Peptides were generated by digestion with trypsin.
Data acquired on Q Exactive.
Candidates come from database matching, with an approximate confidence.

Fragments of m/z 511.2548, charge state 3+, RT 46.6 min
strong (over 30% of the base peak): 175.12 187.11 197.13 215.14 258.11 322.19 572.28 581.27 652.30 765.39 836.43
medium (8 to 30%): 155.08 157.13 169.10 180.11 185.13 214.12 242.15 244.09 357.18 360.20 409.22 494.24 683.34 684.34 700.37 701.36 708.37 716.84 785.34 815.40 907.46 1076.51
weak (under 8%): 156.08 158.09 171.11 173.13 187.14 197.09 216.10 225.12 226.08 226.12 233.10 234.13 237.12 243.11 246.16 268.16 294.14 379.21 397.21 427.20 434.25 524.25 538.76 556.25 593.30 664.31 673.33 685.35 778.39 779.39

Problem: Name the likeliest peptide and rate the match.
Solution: VNEINFDKPDNAR
Confidence: 99%

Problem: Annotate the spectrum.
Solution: {"175.12": "y1+", "246.16": "y2+", "360.20": "y3+", "572.28": "y5+", "700.37": "y6+", "815.40": "y7+", "1076.51": "y9+", "538.76": "y9++", "716.84": "y12++", "214.12": "b2+", "158.09": "y1-NH3+", "197.09": "b2-NH3+", "357.18": "NEI internal"}

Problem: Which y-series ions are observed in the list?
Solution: y1, y2, y3, y5, y6, y7, y9 and y12.

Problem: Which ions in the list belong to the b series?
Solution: b2.